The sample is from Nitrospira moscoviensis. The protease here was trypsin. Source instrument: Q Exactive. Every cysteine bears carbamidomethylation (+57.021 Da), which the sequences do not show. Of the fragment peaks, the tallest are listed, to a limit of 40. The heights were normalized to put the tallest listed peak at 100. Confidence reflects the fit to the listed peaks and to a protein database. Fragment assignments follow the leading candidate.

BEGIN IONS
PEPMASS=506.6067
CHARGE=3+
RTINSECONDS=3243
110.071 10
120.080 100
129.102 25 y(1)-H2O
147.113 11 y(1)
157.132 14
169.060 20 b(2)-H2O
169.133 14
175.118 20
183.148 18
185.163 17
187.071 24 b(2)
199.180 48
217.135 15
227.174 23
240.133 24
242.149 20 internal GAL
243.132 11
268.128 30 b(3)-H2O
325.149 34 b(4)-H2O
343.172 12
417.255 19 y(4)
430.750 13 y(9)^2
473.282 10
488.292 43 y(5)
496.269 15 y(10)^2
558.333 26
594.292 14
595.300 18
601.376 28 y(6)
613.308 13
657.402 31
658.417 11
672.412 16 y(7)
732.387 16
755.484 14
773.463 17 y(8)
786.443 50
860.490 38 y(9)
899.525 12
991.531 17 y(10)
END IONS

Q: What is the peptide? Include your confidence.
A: EGVGALMSTAIAGGRK
Match probability: 99%

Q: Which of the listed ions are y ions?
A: y1, y4, y5, y6, y7, y8, y9 and y10.

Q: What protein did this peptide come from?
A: Pyruvate, phosphate dikinase (ppdK, A0A0K2GF53), residues 831 to 846.

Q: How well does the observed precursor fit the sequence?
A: m/z calculated: 506.6083. Resulting error: -3.2 ppm.